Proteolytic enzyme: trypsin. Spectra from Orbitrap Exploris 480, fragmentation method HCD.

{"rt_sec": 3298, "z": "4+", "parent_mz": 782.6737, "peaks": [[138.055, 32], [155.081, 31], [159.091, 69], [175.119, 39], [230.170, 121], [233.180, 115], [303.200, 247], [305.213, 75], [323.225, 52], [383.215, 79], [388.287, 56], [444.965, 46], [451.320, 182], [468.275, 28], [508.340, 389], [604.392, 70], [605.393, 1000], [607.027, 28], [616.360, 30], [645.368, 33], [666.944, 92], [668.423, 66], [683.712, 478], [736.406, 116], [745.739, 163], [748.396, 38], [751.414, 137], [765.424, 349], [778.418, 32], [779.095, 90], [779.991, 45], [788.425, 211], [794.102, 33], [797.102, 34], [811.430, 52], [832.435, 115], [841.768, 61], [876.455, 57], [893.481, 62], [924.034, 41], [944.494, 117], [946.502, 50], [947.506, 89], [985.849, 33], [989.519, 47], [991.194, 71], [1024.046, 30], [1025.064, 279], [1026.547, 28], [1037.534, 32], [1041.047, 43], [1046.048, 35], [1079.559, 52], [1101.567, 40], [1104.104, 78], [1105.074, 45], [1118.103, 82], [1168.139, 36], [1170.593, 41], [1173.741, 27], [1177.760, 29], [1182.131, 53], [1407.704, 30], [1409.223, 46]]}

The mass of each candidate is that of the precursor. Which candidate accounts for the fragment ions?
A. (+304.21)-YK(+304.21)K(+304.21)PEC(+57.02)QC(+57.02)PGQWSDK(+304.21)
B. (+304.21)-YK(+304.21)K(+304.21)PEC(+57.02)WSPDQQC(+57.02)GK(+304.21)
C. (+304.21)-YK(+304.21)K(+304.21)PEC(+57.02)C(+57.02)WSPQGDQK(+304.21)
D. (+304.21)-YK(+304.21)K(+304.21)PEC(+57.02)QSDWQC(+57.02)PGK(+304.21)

(+304.21)-YK(+304.21)K(+304.21)PEC(+57.02)QSDWQC(+57.02)PGK(+304.21), listed as D.

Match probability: 99%
Peak annotations: 451.320 is y1 +K(+304.21) | 508.340 is y2 +G | 605.393 is y3 +P | 303.200 is y3++ | 765.424 is y4 +C(+57.02) | 383.215 is y4++ | 893.481 is y5 +Q | 1079.559 is y6 +W | 468.275 is b1 +(+304.21)-Y | 666.944 is b3++ +K(+304.21)K(+304.21) | 444.965 is b3+++ | 779.991 is b5++ +PE | 924.034 is b7++ +C(+57.02)Q | 616.360 is b7+++ | 645.368 is b8+++ +S | 1025.064 is b9++ +D | 683.712 is b9+++ | 1118.103 is b10++ +W | 745.739 is b10+++ | 1182.131 is b11++ +Q | 788.425 is b11+++ | 841.768 is b12+++ +C(+57.02) | 748.396 is y4-NH3 | 876.455 is y5-NH3 | 778.418 is precursor-NH3++++ | 155.081 is PG internal | 159.091 is imm. W | 305.213 is intact tag